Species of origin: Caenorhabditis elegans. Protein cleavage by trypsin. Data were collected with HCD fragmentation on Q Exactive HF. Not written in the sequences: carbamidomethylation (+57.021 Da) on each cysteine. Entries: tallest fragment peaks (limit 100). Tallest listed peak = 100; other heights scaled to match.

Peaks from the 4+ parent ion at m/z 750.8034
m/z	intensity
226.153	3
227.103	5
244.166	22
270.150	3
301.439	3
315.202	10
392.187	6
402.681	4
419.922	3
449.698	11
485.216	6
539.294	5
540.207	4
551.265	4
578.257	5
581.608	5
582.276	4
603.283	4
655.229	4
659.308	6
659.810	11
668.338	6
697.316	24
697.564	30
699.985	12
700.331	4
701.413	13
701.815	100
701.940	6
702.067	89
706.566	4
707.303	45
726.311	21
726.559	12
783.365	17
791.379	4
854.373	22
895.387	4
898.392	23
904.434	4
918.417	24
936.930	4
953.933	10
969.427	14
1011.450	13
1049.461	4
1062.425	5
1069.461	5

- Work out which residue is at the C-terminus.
  Lysine, symbol K.

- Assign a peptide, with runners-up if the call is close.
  {"ERYEEPEEVRPPS(+79.97)GS(+79.97)EADDESHAPK": "99%"}

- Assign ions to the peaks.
  226.15: y2-H2O; 244.17: y2; 270.15: y5²⁺; 315.20: y3; 392.19: y7²⁺; 402.68: b6²⁺; 449.70: y8²⁺; 485.22: y9²⁺; 539.29: y5; 578.26: b4; 659.31: b10²⁺; 668.34: y6; 707.30: b5; 726.31: precursor-H3PO4⁴⁺; 726.56: precursor-H3PO4⁴⁺ iso1; 783.37: y7; 898.39: y8; 969.43: y9

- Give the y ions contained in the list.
  y2, y3, y5, y6, y7, y8 and y9.

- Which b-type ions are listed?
  b4, b5, b6 and b10.